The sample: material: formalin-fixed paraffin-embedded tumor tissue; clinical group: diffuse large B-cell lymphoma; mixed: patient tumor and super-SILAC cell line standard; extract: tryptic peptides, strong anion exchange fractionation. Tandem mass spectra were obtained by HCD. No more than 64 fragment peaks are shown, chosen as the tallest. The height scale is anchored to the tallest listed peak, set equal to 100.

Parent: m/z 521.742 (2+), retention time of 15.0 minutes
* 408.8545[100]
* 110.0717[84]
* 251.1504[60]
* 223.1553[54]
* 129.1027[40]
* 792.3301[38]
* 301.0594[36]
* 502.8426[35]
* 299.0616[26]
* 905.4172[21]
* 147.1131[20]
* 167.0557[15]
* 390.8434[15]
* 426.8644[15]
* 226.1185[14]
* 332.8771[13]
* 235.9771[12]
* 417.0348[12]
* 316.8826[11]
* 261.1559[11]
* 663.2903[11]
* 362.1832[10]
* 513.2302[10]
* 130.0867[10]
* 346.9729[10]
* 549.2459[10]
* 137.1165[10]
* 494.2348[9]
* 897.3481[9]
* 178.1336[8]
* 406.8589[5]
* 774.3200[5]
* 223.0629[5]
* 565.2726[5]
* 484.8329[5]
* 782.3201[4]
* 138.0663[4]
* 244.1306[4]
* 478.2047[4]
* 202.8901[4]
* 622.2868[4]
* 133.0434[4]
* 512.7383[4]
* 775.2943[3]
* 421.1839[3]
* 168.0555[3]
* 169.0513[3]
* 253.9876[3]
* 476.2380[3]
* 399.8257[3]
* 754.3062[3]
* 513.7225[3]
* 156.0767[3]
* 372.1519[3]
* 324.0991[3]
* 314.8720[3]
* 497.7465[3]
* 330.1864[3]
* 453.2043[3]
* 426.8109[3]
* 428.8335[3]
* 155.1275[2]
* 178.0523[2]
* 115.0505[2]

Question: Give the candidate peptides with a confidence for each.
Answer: HLENAGC[Carbamidomethyl]NK [99%]

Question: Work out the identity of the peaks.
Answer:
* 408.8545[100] [none]
* 110.0717[84] [imm(H)]
* 251.1504[60] [b(2)]
* 223.1553[54] [a(2)]
* 129.1027[40] [y(1)-H2O]
* 792.3301[38] [y(7)]
* 301.0594[36] [none]
* 502.8426[35] [none]
* 299.0616[26] [none]
* 905.4172[21] [y(8)]
* 147.1131[20] [y(1)]
* 167.0557[15] [none]
* 390.8434[15] [none]
* 426.8644[15] [none]
* 226.1185[14] [none]
* 332.8771[13] [none]
* 235.9771[12] [none]
* 417.0348[12] [none]
* 316.8826[11] [none]
* 261.1559[11] [y(2)]
* 663.2903[11] [y(6)]
* 362.1832[10] [b(3)-H2O]
* 513.2302[10] [precursor-NH3(2+)]
* 130.0867[10] [y(1)-NH3]
* 346.9729[10] [none]
* 549.2459[10] [y(5)]
* 137.1165[10] [none]
* 494.2348[9] [b(4)]
* 897.3481[9] [none]
* 178.1336[8] [none]
* 406.8589[5] [none]
* 774.3200[5] [y(7)-H2O]
* 223.0629[5] [none]
* 565.2726[5] [b(5)]
* 484.8329[5] [none]
* 782.3201[4] [b(7)]
* 138.0663[4] [none]
* 244.1306[4] [y(2)-NH3]
* 478.2047[4] [y(4)]
* 202.8901[4] [none]
* 622.2868[4] [b(6)]
* 133.0434[4] [imm(C(cam))]
* 512.7383[4] [precursor-H2O(2+)]
* 775.2943[3] [y(7)-NH3]
* 421.1839[3] [y(3)]
* 168.0555[3] [none]
* 169.0513[3] [none]
* 253.9876[3] [none]
* 476.2380[3] [none]
* 399.8257[3] [none]
* 754.3062[3] [none]
* 513.7225[3] [none]
* 156.0767[3] [none]
* 372.1519[3] [ENAG internal]
* 324.0991[3] [none]
* 314.8720[3] [none]
* 497.7465[3] [none]
* 330.1864[3] [none]
* 453.2043[3] [y(8)(2+)]
* 426.8109[3] [none]
* 428.8335[3] [none]
* 155.1275[2] [none]
* 178.0523[2] [none]
* 115.0505[2] [none]

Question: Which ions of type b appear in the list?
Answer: b2, b4, b5, b6 and b7.

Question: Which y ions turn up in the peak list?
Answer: y1, y2, y3, y4, y5, y6, y7 and y8.

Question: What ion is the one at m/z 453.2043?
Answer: The ion observed at m/z 453.2043 is y(8)(2+). It represents the last 8 residues (LENAGCNK), charge 2+.

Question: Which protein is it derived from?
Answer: Plastin-2 (LCP1, P13796), residues 277 to 285.